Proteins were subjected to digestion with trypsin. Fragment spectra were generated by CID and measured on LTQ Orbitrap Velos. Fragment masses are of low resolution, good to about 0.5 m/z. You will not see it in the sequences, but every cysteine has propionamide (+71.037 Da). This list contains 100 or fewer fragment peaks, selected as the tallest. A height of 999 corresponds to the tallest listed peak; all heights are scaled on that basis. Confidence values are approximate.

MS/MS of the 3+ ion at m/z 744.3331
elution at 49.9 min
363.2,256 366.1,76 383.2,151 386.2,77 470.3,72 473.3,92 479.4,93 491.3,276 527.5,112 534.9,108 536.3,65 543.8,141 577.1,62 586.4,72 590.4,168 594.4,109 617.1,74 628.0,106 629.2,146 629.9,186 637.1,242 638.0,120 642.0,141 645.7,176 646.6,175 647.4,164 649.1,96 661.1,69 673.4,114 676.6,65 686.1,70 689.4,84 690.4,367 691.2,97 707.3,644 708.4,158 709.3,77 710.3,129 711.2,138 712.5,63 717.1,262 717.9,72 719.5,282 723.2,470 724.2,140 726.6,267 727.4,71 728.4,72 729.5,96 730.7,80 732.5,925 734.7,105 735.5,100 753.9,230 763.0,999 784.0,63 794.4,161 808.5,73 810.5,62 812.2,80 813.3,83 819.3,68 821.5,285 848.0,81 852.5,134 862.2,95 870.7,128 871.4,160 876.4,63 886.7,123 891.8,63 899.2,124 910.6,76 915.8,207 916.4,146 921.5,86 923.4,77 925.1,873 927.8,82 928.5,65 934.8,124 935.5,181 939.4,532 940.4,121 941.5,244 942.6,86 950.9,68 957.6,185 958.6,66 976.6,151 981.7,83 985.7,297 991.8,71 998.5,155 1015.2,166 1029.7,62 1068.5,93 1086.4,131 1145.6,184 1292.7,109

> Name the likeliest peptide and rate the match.
GPNNPGGISFGFM[Oxidation]SDM[Oxidation]VQTSR - 99%

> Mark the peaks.
mz,ion
363.2,y3
366.1,b4-NH3
383.2,b4
470.3,y8 2+
473.3,y4-H2O
491.3,y4
590.4,y5
594.4,b7
689.4,b8-H2O
690.4,b14 2+
707.3,b8
708.4,b8 13C
719.5,y12 2+ or y6-H2O
763.0,y13 2+
794.4,b9
810.5,y14-H2O 2+
821.5,b16 2+
848.0,y15 2+
852.5,y7
876.4,y16 2+
921.5,y8-H2O
923.4,b10-H2O
925.1,y17 2+
934.8,b18 2+
939.4,y8
940.4,y8 13C
941.5,b10
942.6,b10 13C
976.6,b19-H2O 2+
985.7,b19 2+
998.5,b11
1068.5,y9-H2O
1086.4,y9
1145.6,b12
1292.7,b13

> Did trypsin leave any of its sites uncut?
Missed sites: 0.

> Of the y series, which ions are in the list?
y3, y4, y5, y7, y8, y9, y13, y15, y16 and y17.

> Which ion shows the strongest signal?
The peak at m/z 763.0 comes from y13 2+, that is, the last 13 residues (SFGFMSDMVQTSR), charge 2+.